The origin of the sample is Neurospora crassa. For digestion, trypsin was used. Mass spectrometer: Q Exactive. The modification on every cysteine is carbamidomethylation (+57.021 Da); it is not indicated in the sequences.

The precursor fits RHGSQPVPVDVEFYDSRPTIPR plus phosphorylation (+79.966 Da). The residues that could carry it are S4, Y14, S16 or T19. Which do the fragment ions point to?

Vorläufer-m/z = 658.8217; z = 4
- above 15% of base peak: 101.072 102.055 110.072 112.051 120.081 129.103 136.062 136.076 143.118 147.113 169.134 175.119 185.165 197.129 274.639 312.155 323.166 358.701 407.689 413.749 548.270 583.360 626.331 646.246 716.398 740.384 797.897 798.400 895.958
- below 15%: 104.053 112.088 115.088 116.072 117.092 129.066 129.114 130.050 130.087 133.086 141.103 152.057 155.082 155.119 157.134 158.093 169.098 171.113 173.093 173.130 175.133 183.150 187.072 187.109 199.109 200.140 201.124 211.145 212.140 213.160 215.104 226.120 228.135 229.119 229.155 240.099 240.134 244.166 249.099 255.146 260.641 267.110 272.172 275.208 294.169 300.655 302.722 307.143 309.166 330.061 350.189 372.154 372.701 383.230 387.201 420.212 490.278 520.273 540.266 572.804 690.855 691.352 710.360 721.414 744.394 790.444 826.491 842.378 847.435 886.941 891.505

The evidence from y12^2 at 740.384, y13^2 at 797.897 and y15^2 at 895.958 fits S4 and not Y14. Supporting ion data: y7^2 at 413.749, y12^2 at 740.384 and y15^2 at 895.958. Fit: S4, not S16. S4 fits y7^2 at 413.749, y12^2 at 740.384 and y15^2 at 895.958; the alternative, T19, fails to. The peptide is RHGS[+79.9663]QPVPVDVEFYDSRPTIPR, with the modification on S4.

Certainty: 99%
Peak identities:
- immonium Q, 101.072
- immonium E, 102.055
- immonium H, 110.072
- immonium R-17, 112.088
- immonium F, 120.081
- a1, 129.114
- immonium Y, 136.076
- y1-17, 158.093
- internal PV-28, 169.134
- internal PT-28, 171.113
- y1, 175.119
- internal IP-28, 183.150
- internal VD-28, 187.109
- internal PV, 197.129
- internal PT, 199.109
- internal VE-28, 201.124
- internal IP, 211.145
- internal VD, 215.104
- internal QP, 226.120
- internal VE, 229.119
- y2-17, 255.146
- y2, 272.172
- b5-98^2, 274.639
- b2, 294.169
- internal PVD, 312.155
- b6-98^2, 323.166
- b6^2, 372.154
- b7-98^2, 372.701
- y7^2, 413.749
- b4-98, 420.212
- internal PVDVE, 540.266
- b5-98, 548.270
- y5, 583.360
- y10^2, 626.331
- b5, 646.246
- y11^2, 690.855
- y11^2+i, 691.352
- y12^2, 740.384
- b7-98, 744.394
- y13^2, 797.897
- y13^2+i, 798.400
- y7, 826.491
- b7, 842.378
- y14^2, 847.435
- y15^2, 895.958